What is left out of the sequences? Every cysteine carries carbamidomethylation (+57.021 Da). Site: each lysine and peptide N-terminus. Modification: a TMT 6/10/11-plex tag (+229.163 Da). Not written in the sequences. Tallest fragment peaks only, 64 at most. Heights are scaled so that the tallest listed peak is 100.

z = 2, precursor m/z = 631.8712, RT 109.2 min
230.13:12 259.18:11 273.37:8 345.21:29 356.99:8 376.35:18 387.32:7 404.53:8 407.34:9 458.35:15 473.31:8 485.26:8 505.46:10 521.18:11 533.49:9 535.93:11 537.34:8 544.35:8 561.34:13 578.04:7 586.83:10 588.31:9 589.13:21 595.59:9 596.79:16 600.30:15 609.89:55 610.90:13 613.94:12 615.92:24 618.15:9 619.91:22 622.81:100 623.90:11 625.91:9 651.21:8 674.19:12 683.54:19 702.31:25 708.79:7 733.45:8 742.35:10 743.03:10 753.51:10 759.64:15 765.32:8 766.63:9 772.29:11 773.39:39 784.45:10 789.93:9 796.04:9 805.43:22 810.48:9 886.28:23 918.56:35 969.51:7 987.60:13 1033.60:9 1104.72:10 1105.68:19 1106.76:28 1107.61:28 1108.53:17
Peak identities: 805.43 (y7), 918.56 (y8), 345.21 (b1), 458.35 (b2), 702.31 (b4), 773.39 (b5), 987.60 (b7), 473.31 (y4-NH3), 544.35 (y5-NH3), 969.51 (b7-H2O), 561.34 (y5 or a3), 622.81 (prec-H2O^2+)
Interpretation: DIMIALTTR (near certain)
Modifications: only the fixed ones
Monoisotopic mass: 1261.7267 Da
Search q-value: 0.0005
Order not fixed by the main ion series: M3-I4, L6-T7, T8-R9

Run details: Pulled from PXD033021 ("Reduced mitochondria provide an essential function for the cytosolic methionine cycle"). The biological material was derived from Paratrimastix pyriformis. Proteins were digested with trypsin. Instrument: Orbitrap Fusion (fragmentation by CID). Fragments were measured at unit resolution, so match them within 0.5 m/z.